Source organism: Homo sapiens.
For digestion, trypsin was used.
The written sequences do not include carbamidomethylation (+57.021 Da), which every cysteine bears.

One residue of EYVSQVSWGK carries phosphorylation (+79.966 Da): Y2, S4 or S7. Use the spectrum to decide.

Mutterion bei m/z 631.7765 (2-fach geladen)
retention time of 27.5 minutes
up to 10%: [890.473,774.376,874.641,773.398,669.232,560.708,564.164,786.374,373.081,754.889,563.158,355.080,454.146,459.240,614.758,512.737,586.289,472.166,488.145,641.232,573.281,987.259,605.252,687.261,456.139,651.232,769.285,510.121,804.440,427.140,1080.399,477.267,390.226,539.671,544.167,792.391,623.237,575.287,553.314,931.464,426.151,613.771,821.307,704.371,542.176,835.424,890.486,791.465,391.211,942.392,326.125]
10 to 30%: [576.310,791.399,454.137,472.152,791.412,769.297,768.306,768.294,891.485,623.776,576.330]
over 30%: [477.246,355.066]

The site is Y2, that is, EY(ph)VSQVSWGK. b3+ at 472.152, y7+ at 791.399 and y8+ at 890.473 can be matched with the modification on Y2, but not with it on S4. The ion evidence from y4+ at 477.246, y5+ at 576.310 and y7+ at 791.399 matches a modified Y2 and not a modification on S7.

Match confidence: firm
Peak assignments: 477.246 [y4+], 355.066 [b2-H2O+], 576.310 [y5+], 791.399 [y7+], 454.137 [b3-H2O+], 472.152 [b3+], 768.294 [b6-H2O+], 890.473 [y8+], 774.376 [y7-NH3+], 773.398 [y7-H2O+], 669.232 [b5-H2O+], 373.081 [b2+], 459.240 [y4-H2O+], 769.285 [b6-NH3+], 704.371 [y6+]